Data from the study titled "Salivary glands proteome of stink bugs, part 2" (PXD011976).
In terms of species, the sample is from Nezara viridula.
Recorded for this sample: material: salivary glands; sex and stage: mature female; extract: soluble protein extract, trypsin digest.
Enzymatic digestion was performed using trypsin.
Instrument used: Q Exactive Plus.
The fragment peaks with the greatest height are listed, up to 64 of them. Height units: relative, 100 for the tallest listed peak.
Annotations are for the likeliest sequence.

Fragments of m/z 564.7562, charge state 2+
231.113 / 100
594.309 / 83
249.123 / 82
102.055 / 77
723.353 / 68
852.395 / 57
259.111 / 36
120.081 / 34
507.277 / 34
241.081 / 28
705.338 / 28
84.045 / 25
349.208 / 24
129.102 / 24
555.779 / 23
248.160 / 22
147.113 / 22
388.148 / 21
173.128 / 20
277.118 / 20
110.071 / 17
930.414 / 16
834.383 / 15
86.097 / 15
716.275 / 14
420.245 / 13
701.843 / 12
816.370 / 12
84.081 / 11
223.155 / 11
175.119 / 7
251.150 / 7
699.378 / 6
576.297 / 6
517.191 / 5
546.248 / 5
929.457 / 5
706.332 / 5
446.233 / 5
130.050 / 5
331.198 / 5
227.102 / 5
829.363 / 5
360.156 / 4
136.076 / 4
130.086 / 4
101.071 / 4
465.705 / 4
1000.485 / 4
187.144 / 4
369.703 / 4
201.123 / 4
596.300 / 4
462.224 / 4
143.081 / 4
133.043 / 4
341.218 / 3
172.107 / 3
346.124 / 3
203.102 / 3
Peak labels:
ion	m/z
y1 +K	147.113
y2 +T	248.160
y3 +T	349.208
y4 +A	420.245
y5 +S	507.277
y6 +S	594.309
y7 +E	723.353
y8 +E	852.395
b2 +EF	277.118
y1-18	129.102
y1-17	130.086
y3-18	331.198
y6-18	576.297
y7-18	705.338
y7-17	706.332
y8-18	834.383
b3-18	388.148
b4-18	517.191
a1	102.055
a2	249.123
int(TT)	203.102
int(EES)	346.124
imm. E-18	84.045
imm. K-17	84.081
imm. F	120.081
Likeliest peptide: EFEESSATTK, 0.99
Molecular formula: C47H73N11O21
Precursor error: -0.4 ppm
Matched intensity: 63%
Cleavages seen: 8 of 9
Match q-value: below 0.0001
From protein: Actin-related protein 2/3 complex subunit (NEZAVI_LOCUS11128, A0A9P0MRS9)
Location: 177-186
Taxon: Nezara viridula
Neutral mass: 1127.498 Da
Order not fixed by the main ion series: E1-F2